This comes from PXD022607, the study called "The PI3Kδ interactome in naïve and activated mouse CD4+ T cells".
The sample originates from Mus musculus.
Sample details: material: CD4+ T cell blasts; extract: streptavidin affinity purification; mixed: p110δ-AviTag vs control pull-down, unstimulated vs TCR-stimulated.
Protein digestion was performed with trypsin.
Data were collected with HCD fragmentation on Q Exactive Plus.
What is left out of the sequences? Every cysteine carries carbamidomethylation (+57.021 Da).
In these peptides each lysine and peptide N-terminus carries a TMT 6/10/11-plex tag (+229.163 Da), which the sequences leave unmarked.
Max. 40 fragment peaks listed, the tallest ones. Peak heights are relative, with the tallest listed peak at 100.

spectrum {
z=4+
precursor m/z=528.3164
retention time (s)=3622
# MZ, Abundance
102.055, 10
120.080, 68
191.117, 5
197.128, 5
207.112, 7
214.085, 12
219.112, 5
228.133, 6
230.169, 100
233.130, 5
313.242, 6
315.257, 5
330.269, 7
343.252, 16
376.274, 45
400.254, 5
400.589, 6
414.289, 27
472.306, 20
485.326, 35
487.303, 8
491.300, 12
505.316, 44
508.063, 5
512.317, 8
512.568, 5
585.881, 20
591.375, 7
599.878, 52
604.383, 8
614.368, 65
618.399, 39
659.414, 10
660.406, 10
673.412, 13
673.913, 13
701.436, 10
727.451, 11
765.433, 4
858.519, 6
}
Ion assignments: 376.274 = y1, 505.316 = y2, 618.399 = y3, 765.433 = y4, 343.252 = b1, 414.289 = b2, 485.326 = b3, 614.368 = b4, 727.451 = b5, 599.878 = b7^2, 673.412 = b8^2, 487.303 = y2-18, 701.436 = y4-64, 315.257 = a1, 512.317 = p-64^4, 228.133 = int(LN), 472.306 = int(NK), 102.055 = immonium E, 120.080 = immonium F, 230.169 = whole tag, 512.568 = p-64^4 13C, 673.913 = b8^2 13C
Top candidate: LAAELNKFM[+15.9949]LEK - 99%
Modified residues: oxidation on M9
Elemental formula: C88[13C]12H167N18[15N]3O25S
Theoretical neutral mass: 2109.2476 Da
Intensity explained: 81%
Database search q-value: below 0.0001
Organism: Mus musculus
Measured neutral mass: 2109.236 Da